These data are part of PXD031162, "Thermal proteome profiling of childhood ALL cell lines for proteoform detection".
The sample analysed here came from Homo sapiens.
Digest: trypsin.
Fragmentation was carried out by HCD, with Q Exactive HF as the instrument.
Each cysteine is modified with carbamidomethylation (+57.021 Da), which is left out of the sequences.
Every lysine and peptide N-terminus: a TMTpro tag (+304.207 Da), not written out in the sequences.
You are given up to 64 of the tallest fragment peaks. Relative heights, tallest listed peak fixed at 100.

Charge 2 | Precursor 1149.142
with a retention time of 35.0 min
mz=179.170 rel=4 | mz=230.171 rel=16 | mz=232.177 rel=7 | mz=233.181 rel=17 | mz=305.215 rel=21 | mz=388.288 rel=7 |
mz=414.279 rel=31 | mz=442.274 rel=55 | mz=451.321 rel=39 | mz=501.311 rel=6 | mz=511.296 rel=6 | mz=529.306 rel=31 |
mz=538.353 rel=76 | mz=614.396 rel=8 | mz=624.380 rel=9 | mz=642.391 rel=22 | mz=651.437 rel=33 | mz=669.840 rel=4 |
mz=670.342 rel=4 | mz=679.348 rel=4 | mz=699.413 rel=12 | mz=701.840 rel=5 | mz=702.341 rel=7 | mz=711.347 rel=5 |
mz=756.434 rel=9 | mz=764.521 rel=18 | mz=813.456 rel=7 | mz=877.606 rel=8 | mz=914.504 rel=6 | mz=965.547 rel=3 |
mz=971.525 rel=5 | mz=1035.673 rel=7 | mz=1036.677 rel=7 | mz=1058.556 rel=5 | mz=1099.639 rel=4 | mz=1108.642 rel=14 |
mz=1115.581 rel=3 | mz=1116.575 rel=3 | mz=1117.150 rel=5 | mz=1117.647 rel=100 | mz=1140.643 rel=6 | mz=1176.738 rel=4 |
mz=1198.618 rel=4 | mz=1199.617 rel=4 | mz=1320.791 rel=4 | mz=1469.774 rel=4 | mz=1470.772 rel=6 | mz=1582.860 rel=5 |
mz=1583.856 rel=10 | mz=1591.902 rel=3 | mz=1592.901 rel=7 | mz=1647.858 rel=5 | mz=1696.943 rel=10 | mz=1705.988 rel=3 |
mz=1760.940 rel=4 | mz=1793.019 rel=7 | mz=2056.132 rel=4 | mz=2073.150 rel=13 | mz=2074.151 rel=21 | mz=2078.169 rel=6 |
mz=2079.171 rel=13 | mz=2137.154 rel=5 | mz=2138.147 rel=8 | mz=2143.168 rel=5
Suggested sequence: HSLGGGTGSGM(+15.99)GTLLISK
Confidence: 0.50
Alternatives: HSLGGGTGSGM(+15.99)GTLLLSK (prob. 0.50)
The sequence fits with Ile and with Leu.
Identified fragments, taking the likeliest candidate:
451.321  y1+
538.353  y2+
651.437  y3+
764.521  y4+
877.606  y5+
1035.673  y7+
442.274  b1+
529.306  b2+
642.391  b3+
699.413  b4+
756.434  b5+
813.456  b6+
914.504  b7+
971.525  b8+
1058.556  b9+
1115.581  b10+
1591.902  y15-CH4SO+
511.296  b2-H2O+
624.380  b3-H2O+
1198.618  b11-CH4SO+
701.840  b13-H2O++
1469.774  b14-CH4SO+
1582.860  b15-CH4SO+
414.279  a1+
501.311  a2+
614.396  a3+
1117.150  prec-CH4SO++
305.215  tag ion
702.341  b13-H2O++ isotope
1036.677  y7+ isotope
1199.617  b11-CH4SO+ isotope
1470.772  b14-CH4SO+ isotope